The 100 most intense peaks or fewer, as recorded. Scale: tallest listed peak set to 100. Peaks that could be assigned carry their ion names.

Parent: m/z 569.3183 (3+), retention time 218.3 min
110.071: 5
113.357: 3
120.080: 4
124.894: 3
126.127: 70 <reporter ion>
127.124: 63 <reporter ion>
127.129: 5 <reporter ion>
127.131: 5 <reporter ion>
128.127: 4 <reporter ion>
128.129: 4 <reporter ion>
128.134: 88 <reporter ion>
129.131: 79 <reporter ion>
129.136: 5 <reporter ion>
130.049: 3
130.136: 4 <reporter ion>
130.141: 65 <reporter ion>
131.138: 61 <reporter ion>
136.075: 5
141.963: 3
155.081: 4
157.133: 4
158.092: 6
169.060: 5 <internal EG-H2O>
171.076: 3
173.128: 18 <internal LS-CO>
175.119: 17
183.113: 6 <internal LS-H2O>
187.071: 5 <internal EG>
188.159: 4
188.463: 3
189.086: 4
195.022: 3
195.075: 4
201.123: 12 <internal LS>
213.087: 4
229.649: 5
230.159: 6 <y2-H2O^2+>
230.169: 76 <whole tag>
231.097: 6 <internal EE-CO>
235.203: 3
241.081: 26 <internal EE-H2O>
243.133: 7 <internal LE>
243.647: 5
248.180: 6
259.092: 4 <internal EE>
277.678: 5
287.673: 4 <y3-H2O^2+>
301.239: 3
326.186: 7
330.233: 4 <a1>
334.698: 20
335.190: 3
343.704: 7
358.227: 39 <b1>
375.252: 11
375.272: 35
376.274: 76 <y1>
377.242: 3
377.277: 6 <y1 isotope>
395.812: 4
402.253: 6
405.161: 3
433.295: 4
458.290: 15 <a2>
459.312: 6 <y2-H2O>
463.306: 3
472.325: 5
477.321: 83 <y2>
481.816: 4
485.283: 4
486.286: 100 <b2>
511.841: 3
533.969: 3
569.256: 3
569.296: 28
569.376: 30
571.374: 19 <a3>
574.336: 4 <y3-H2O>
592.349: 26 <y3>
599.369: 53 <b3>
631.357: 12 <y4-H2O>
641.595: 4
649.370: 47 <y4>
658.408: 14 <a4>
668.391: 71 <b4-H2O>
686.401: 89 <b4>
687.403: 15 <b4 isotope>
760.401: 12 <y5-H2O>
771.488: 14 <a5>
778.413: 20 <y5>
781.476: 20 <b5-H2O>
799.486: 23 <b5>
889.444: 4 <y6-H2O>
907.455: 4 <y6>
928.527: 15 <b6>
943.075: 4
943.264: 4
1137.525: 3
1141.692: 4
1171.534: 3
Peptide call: [TMT6plex]-QQLSLEEGDTK[TMT6plex]
Estimated confidence: firm
Precursor mass error: +1.8 ppm
Explained intensity: 82%
Cleavages seen: 10 of 10
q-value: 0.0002
Order not shown by the fragments: none

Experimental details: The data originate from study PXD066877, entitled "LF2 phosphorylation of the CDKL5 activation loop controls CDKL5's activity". The sample comes from Chlamydomonas reinhardtii. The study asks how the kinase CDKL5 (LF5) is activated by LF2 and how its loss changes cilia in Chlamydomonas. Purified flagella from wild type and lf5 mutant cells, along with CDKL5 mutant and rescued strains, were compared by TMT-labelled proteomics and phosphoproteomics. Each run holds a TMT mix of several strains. Experimental condition: method: TMT 6-plex, Q Exactive Plus. The protease used was trypsin. Spectra were acquired by HCD fragmentation.